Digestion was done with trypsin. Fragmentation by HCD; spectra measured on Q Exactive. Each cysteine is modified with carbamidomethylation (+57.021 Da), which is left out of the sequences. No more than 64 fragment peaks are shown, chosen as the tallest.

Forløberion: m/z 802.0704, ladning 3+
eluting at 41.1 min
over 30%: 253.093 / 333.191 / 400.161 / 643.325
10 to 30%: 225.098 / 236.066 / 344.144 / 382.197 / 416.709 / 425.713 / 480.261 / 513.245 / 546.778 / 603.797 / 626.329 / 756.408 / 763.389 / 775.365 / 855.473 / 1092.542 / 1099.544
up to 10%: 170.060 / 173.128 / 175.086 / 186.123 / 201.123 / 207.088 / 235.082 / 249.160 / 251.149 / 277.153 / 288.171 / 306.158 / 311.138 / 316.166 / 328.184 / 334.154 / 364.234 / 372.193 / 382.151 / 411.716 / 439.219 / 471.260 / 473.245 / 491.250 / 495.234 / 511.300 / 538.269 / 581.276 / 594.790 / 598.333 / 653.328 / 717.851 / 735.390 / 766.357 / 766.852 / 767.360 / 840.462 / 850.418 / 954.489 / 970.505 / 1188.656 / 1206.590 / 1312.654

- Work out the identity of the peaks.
  SL-CO internal (173.128), SL internal (201.123), a_2+ (225.098), b_2-H2O+ (235.082), LY-CO internal (249.160), LH internal (251.149), b_2+ (253.093), LY internal (277.153), FW-CO internal (306.158), YF internal (311.138), y_2-NH3+ (316.166), DVL internal (328.184), y_2+ (333.191), FW internal (334.154), VED internal (344.144), LLH internal (364.234), b_3-H2O+ (382.151), b_6++ (382.197), b_3+ (400.161), b_7-H2O++ (416.709), b_7++ (425.713), b_8-H2O++ (473.245), y_3+ (480.261), DVLY internal (491.250), b_4-H2O+ (495.234), HFLL internal (511.300), b_4+ (513.245), b_9++ (546.778), b_10-H2O++ (594.790), a_5+ (598.333), b_10++ (603.797), b_5+ (626.329), y_4+ (643.325), b_11++ (653.328), b_12++ (717.851), a_6+ (735.390), y_5+ (756.408), b_6+ (763.389), b_13-H2O++ (766.357), b_13-NH3++ (766.852), b_13-NH3++ iso1 (767.360), b_13++ (775.365), b_7+ (850.418), y_6+ (855.473), y_7+ (970.505), b_9+ (1092.542), y_8+ (1099.544), b_10+ (1206.590), y_10+ (1312.654)

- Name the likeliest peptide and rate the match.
  DHFLLHSLENVEDVLYFWK [0.99]